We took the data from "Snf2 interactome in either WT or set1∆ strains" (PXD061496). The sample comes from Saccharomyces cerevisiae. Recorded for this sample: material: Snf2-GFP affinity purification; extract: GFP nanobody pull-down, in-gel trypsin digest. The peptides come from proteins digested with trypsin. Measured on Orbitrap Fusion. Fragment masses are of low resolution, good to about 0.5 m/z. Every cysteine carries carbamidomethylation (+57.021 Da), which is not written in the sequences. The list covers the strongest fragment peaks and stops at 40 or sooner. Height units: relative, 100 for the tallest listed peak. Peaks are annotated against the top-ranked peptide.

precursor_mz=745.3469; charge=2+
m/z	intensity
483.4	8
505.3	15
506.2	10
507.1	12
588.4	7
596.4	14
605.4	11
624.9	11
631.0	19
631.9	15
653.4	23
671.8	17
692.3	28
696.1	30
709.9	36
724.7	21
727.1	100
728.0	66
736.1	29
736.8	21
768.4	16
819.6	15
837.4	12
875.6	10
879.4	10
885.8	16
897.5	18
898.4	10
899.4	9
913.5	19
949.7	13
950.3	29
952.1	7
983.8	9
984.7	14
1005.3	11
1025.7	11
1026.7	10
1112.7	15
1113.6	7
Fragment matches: y(5) 653.4, y(6) +D 768.4, y(7) +E 897.5, y(8) +K 1025.7, y(9) +S 1112.7, b(6) 837.4, y(7) 13C 898.4, y(9) 13C 1113.6
Ranked matches:
1. [+27.9949]-WYSKEDYETLK (0.85)
2. another sequence or form (0.15)
Elemental formula: C69H96N14O23
Precursor error: +1.3 ppm
Cleavages seen: 5 of 10
Organism: Saccharomyces cerevisiae